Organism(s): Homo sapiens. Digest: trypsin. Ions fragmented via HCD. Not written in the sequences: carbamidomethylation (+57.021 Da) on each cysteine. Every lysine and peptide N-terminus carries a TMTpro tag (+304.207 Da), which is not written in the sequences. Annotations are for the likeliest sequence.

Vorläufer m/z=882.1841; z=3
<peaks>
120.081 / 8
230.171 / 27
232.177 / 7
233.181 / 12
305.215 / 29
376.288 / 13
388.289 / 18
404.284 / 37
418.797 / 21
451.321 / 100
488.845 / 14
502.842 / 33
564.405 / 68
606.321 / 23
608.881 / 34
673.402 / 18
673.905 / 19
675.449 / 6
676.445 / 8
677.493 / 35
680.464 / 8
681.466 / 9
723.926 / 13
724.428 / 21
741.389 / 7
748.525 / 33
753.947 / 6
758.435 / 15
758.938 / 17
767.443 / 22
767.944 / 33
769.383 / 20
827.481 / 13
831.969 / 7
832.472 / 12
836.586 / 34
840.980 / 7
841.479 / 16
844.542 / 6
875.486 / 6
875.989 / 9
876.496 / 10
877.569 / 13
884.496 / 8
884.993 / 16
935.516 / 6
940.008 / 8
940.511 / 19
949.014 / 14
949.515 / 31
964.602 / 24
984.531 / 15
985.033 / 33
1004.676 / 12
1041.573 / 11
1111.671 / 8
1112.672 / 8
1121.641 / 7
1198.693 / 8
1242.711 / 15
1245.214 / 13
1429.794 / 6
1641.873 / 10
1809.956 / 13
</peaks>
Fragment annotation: 451.321 y1, 564.405 y2, 404.284 b1, 677.493 y3, 608.881 b6^2, 836.586 b2, 767.944 b9^2 isotope, 748.525 y4, 502.842 b4^2, 985.033 b13^2 isotope, 949.515 b12^2 isotope, 305.215 whole tag, 964.602 y6, 767.443 b9^2, 724.428 b8^2 isotope, 418.797 b2^2, 673.905 b7^2 isotope, 673.402 b7^2, 758.938 b9-H2O^2 isotope, 884.993 b11^2 isotope, 758.435 b9-H2O^2, 984.531 b13^2, 949.014 b12^2, 376.288 a1, 877.569 y5, 723.926 b8^2, 1004.676 b4, 832.472 b10-NH3^2, 876.496 b11-H2O^2 2nd isotope, 875.989 b11-H2O^2 isotope, 884.496 b11^2, 1198.693 y8, 1112.672 y7 isotope, 1111.671 y7, 940.008 b12-H2O^2, 120.081 imm. F, 840.980 b10^2, 831.969 b10-H2O^2, 875.486 b11-H2O^2
Proposed sequence: VKPAPDETSFSEALLK (confident)
Modifications: only the fixed ones; Elemental formula: C102[13C]21H201N21[15N]6O35; Precursor error: -0.0 ppm; Explained intensity: 74%; Bonds covered: 13 of 15; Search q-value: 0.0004; Neutral mass: 2643.530 Da